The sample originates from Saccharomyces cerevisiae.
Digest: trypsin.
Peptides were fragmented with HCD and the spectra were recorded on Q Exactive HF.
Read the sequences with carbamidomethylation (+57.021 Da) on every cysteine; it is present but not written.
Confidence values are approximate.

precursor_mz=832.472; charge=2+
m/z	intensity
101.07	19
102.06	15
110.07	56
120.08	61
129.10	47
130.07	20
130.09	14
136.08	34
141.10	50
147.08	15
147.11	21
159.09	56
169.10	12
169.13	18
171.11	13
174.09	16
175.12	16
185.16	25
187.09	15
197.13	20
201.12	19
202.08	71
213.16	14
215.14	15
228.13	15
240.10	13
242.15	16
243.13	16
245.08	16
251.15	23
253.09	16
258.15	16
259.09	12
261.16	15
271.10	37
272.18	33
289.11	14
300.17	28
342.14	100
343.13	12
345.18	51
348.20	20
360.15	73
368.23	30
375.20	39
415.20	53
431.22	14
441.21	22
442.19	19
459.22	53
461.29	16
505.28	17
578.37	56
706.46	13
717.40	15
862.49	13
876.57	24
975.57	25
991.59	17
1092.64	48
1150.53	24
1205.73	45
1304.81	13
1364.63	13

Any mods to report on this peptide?
None to report.

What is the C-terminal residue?
Valine, i.e. V.

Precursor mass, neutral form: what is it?
Take the m/z, subtract 1.00728, multiply what remains by 2, and you get 1662.929 Da.

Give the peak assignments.
- y3+ +HIV, 368.23
- y5+ +PI, 578.37
- y6+ +K, 706.46
- y8+ +GL, 876.57
- y9+ +D, 991.59
- y10+ +T, 1092.64
- y11+ +I, 1205.73
- y12+ +V, 1304.81
- b2+ +NS, 202.08
- b3+ +S, 289.11
- b4+ +A, 360.15
- b5+ +V, 459.22
- y2-H2O+, 213.16
- b3-H2O+, 271.10
- b4-H2O+, 342.14
- b4-NH3+, 343.13
- b5-H2O+, 441.21
- b5-NH3+, 442.19
- a2+, 174.09
- a5+, 431.22
- internal-AV, 171.11
- internal-IT-H2O, 197.13
- internal-IT, 215.14
- internal-IH, 251.15
- internal-SAV, 258.15
- internal-SSAV, 345.18
- internal-PIH, 348.20
- internal-PIHI, 461.29
- immonium H, 110.07

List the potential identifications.
NSSAVITDGLKPIHIV - very high, 99%

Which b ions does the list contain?
b2, b3, b4 and b5.

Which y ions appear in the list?
y3, y5, y6, y8, y9, y10, y11 and y12.